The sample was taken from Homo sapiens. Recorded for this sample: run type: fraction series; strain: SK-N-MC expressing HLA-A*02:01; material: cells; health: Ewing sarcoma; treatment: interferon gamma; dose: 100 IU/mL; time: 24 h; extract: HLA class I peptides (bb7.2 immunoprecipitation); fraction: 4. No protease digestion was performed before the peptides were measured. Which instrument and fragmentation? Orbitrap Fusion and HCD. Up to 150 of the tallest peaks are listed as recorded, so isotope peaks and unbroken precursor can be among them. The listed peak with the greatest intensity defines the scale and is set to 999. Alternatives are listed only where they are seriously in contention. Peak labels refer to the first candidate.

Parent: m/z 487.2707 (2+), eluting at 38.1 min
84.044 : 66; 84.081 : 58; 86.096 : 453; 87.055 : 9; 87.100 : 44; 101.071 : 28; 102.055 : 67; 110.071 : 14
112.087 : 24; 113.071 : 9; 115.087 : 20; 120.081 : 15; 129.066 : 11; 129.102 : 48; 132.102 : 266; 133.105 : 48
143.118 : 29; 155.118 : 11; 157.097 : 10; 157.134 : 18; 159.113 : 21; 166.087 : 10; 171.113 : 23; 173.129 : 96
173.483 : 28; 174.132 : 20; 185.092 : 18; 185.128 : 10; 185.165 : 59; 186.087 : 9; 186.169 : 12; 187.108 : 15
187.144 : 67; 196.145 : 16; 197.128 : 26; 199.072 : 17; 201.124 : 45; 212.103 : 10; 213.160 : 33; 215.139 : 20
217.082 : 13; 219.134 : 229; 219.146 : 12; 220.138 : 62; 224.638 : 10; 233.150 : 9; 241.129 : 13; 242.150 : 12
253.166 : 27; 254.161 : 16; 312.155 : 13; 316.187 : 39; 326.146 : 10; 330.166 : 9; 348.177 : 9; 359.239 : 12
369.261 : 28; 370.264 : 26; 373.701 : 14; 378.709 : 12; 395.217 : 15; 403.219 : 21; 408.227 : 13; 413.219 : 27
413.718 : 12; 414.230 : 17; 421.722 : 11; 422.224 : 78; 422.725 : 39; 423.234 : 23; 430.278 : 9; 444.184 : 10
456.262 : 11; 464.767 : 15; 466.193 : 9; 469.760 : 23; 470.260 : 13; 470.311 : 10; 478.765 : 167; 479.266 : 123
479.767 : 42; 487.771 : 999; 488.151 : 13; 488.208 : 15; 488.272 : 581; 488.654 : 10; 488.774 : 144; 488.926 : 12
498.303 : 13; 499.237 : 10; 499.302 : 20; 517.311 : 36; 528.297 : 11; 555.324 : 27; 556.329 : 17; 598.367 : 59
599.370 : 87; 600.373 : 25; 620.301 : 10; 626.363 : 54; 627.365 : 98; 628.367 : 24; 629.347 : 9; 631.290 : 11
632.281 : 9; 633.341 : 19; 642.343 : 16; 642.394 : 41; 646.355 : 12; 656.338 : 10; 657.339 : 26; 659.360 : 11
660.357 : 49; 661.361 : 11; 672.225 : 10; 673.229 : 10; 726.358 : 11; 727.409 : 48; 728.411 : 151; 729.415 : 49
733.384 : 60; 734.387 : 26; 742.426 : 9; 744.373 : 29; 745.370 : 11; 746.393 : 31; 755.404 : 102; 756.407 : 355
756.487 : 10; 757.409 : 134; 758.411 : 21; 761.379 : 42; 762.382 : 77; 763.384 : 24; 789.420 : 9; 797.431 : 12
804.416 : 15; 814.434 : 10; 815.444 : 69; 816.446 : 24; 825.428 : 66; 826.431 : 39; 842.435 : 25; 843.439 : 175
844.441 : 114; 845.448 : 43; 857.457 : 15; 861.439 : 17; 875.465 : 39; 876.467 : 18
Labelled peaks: y1 +L = 132.102, y2 +S = 219.134, y3 +E = 348.177, y7 = 761.379, b2 +VL = 213.160, b3 +R = 369.261, b4 +E = 498.303, b5 +G = 555.324, b6 +A = 626.363, b7 +E = 755.404, b8 +S = 842.435, b8 2+ = 421.722, y2-H2O = 201.124, y3-H2O = 330.166, a2 = 185.165, a4 = 470.311, a6 = 598.367, a7 = 727.409, imm(E-H2O) = 84.044, imm(L/I) = 86.096, imm(E) = 102.055, imm(R-NH3) = 112.087, imm(L/I) isotope = 87.100, y1 isotope = 133.105, a2 isotope = 186.169, y2 isotope = 220.138, b5 isotope = 556.329
Candidates, best first:
1. VLREGAESL (99%)
Modifications: none | Theoretical neutral mass: 972.5240 Da | Precursor mass error: +2.9 ppm | Share of listed intensity explained: 25% | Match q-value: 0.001 | Source protein: Sestrin-2 (SESN2, P58004) | Position in protein: 53-61 | Neutral mass: 972.527 Da